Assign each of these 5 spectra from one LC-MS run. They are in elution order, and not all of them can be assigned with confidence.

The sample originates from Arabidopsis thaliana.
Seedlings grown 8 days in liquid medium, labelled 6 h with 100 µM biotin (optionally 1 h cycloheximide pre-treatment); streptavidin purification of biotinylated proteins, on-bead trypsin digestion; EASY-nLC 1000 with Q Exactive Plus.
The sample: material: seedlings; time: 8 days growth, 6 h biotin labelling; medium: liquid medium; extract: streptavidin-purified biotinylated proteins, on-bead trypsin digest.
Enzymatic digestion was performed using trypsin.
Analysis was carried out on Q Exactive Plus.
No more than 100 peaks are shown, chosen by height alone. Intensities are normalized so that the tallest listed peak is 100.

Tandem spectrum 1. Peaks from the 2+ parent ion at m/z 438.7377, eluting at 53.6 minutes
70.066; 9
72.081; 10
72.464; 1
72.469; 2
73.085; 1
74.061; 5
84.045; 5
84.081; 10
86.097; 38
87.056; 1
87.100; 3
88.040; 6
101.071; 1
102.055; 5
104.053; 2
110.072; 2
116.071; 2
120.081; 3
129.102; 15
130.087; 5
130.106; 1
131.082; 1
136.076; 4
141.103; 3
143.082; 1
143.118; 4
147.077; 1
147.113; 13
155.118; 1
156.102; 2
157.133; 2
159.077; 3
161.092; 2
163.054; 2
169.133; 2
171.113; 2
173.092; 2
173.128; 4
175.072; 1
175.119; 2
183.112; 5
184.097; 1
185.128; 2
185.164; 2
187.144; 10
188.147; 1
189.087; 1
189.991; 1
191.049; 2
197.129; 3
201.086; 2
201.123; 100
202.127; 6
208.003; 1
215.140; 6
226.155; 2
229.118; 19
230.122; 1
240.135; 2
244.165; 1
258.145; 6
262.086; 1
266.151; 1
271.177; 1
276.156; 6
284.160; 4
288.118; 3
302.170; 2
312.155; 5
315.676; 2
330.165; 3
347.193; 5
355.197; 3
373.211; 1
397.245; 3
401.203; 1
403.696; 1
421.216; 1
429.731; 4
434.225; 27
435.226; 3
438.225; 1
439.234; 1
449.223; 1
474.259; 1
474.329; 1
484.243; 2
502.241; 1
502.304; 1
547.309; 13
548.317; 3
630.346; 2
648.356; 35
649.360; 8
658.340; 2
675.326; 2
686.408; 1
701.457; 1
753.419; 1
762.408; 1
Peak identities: y1 = 147.11 | y2 = 276.16 | y3 = 347.19 | y4 = 434.23 | y5 = 547.31 | y6 = 648.36 | b2 = 229.12 | b3 = 330.17 | y1-H2O = 129.10 | y1-NH3 = 130.09 | y2-H2O = 258.15 | y6-H2O = 630.35 | y6-H2O++ = 315.68 | b3-H2O = 312.16 | a1 = 88.04 | a2 = 201.12 | a3 = 302.17 | prec-H2O++ = 429.73 | internal SA-CO = 131.08 | internal SA = 159.08 | internal AE-CO = 173.09 | internal LT-CO = 187.14 | internal LT-H2O = 197.13 | internal AE = 201.09 | internal LT = 215.14 | internal SAE = 288.12 | internal TISA = 373.21 | internal ISAE = 401.20 | immonium T = 74.06 | immonium E-H2O = 84.05 | immonium K-NH3 = 84.08 | immonium L/I = 86.10 | immonium E = 102.06 | immonium L/I 13C = 87.10 | y1-H2O 13C = 130.11 | internal LT-CO 13C = 188.15 | a2 13C = 202.13 | b2 13C = 230.12 | y4 13C = 435.23 | y5 13C = 548.32 | y6 13C = 649.36
Peptide: DLTISAEK - 99%
Neutral mass: 875.461 Da

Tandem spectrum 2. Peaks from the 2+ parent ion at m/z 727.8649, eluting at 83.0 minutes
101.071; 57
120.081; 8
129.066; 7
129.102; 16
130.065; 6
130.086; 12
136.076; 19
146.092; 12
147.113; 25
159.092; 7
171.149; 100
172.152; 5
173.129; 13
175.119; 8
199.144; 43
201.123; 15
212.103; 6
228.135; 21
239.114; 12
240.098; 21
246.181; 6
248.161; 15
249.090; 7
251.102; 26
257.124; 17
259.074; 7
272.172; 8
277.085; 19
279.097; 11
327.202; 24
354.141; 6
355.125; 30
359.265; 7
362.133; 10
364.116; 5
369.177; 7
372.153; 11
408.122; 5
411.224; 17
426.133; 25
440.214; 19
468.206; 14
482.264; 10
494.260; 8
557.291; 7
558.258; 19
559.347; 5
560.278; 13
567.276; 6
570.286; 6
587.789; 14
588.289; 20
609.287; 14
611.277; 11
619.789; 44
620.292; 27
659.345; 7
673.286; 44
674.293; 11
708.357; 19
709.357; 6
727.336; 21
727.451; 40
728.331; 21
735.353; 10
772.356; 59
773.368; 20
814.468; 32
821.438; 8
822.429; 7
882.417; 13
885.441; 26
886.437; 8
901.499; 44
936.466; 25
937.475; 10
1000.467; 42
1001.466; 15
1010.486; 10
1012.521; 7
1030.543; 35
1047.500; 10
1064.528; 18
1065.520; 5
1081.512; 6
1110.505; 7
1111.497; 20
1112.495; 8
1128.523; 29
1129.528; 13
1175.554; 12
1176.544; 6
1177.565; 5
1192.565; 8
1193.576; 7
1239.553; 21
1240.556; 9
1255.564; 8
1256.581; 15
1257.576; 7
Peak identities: y1 = 147.11 | y2 = 248.16 | y3 = 411.22 | y4 = 558.26 | y5 = 673.29 | y6 = 772.36 | y7 = 885.44 | y8 = 1000.47 | y9 = 1128.52 | y10 = 1256.58 | b2 = 199.14 | b3 = 327.20 | b5 = 570.29 | y1-H2O = 129.10 | y1-NH3 = 130.09 | y4-CH4SO = 494.26 | y5-CH4SO = 609.29 | y6-CH4SO = 708.36 | y7-CH4SO = 821.44 | y8-CH4SO = 936.47 | y9-CH4SO = 1064.53 | y9-H2O = 1110.51 | y9-NH3 = 1111.50 | y10-NH3 = 1239.55 | y10-H2O++ = 619.79 | a2 = 171.15 | internal QQD = 372.15 | immonium Q = 101.07 | immonium Y = 136.08 | a2 13C = 172.15 | y10-H2O++ 13C = 620.29 | y5 13C = 674.29 | y6-CH4SO 13C = 709.36 | y7 13C = 886.44 | y8-CH4SO 13C = 937.48 | y8 13C = 1001.47 | y9-NH3 13C = 1112.50 | y9 13C = 1129.53 | y10-NH3 13C = 1240.56 | y10 13C = 1257.58
Peptide: VVQQDIVDM[+15.9949]YTK - 99%
Neutral mass: 1453.715 Da
Probable co-eluting peptide: DYM[+15.9949]ESSPAAELVK, 2+, precursor 728.34. Ions: y2 = 246.18 | b2 = 279.10 | y3 = 359.27 | b3 = 426.13 | y5 = 559.35 | y8 = 814.47 | y9 = 901.50 | y10 = 1030.54

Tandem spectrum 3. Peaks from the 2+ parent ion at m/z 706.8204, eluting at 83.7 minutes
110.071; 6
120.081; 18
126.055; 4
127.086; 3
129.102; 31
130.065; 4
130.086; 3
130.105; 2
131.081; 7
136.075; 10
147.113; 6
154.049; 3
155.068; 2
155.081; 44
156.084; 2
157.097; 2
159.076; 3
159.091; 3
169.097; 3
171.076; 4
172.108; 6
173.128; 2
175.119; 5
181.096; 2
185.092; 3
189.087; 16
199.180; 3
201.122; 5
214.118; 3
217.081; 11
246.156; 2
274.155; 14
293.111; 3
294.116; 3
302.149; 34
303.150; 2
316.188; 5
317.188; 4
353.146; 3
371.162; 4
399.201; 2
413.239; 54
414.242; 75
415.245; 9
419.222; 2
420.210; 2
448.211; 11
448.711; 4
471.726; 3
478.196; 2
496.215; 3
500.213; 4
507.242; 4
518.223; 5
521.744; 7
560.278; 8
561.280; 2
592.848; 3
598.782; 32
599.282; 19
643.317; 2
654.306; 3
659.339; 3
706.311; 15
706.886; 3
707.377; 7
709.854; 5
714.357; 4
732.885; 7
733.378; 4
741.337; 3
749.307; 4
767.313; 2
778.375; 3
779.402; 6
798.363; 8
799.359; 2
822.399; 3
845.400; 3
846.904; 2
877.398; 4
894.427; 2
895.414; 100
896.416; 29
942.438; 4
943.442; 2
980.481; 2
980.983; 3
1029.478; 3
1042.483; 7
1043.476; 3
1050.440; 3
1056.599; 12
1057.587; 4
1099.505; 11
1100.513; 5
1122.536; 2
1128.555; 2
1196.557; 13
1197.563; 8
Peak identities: y1 = 147.11 | y4 = 420.21 | y5 = 507.24 | y6 = 654.31 | y7 = 741.34 | y8 = 798.36 | y9 = 895.41 | y9++ = 448.21 | y10 = 1042.48 | y10++ = 521.74 | y11 = 1099.51 | y12 = 1196.56 | y12++ = 598.78 | b2 = 217.08 | b5 = 518.22 | y1-H2O = 129.10 | y1-NH3 = 130.09 | y9-H2O = 877.40 | b4-H2O = 353.15 | b5-H2O = 500.21 | a2 = 189.09 | internal PGF = 302.15 | internal PGFP = 399.20 | immonium F = 120.08 | y1-H2O 13C = 130.11 | internal PGF 13C = 303.15 | y9++ 13C = 448.71 | y12++ 13C = 599.28 | y8 13C = 799.36 | y9 13C = 896.42 | y11 13C = 1100.51 | y12 13C = 1197.56
Peptide: SEPGFPGSFSASDK - 99%
Neutral mass: 1411.626 Da

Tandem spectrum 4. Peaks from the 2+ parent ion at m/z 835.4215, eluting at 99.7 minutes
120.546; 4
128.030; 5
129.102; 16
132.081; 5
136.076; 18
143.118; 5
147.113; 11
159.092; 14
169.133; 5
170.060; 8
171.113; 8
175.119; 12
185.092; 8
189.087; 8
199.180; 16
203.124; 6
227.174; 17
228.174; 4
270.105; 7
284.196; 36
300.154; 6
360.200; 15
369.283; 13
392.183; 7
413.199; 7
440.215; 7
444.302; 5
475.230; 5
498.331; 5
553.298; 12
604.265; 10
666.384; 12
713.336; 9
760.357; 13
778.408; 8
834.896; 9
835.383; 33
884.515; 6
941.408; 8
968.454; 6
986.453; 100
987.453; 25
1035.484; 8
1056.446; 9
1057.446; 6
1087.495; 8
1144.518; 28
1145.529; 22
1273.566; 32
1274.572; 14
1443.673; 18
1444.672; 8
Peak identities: y1 = 175.12 | y3 = 360.20 | y4 = 475.23 | y5 = 604.27 | y7 = 760.36 | y9 = 986.45 | y10 = 1087.50 | y11 = 1144.52 | y12 = 1273.57 | y14 = 1443.67 | b2 = 227.17 | b3 = 284.20 | y9-H2O = 968.45 | y14-H2O++ = 713.34 | b7-H2O = 666.38 | a2 = 199.18 | internal LG-CO = 143.12 | internal LG = 171.11 | internal GLE = 300.15 | y9 13C = 987.45 | y11 13C = 1145.53 | y12 13C = 1274.57 | y14 13C = 1444.67
Peptide: ILGLEGTPEGVEDQGR - 99%
Neutral mass: 1668.828 Da

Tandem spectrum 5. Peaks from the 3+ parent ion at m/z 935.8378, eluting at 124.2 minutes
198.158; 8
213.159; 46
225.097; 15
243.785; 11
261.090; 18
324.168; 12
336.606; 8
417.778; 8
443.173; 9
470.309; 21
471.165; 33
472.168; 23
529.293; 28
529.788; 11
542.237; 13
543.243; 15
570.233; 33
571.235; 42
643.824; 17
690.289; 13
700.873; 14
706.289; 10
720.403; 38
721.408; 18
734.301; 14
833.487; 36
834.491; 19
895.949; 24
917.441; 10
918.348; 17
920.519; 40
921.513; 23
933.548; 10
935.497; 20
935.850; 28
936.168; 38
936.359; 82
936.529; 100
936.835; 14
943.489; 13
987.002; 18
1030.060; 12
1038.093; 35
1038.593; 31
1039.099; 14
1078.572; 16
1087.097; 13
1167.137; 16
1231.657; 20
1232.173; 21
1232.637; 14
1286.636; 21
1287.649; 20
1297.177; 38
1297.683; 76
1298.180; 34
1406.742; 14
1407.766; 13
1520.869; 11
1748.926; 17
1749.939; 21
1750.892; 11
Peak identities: y4 = 470.31 | y6 = 720.40 | y7 = 833.49 | y8 = 920.52 | y9++ = 529.29 | y12 = 1286.64 | y12++ = 643.82 | y19++ = 1038.09 | y21++ = 1167.14 | y22++ = 1231.66 | y23++ = 1297.18 | b2 = 213.16 | b16 = 1748.93 | b17++ = 943.49 | b18++ = 987.00 | internal HS = 225.10 | internal ME = 261.09 | y6 13C = 721.41 | y7 13C = 834.49 | y19++ 13C = 1038.59 | y19++ 13C2 = 1039.10 | y12 13C = 1287.65 | y23++ 13C = 1297.68 | y23++ 13C2 = 1298.18 | b16 13C = 1749.94
Peptide: LVMEEEPLRPLVIGGDHSISYPVVR - 60% / LVMEEEPLRPLVLGGDHSISYPVVR - 30%
Neutral mass: 2804.492 Da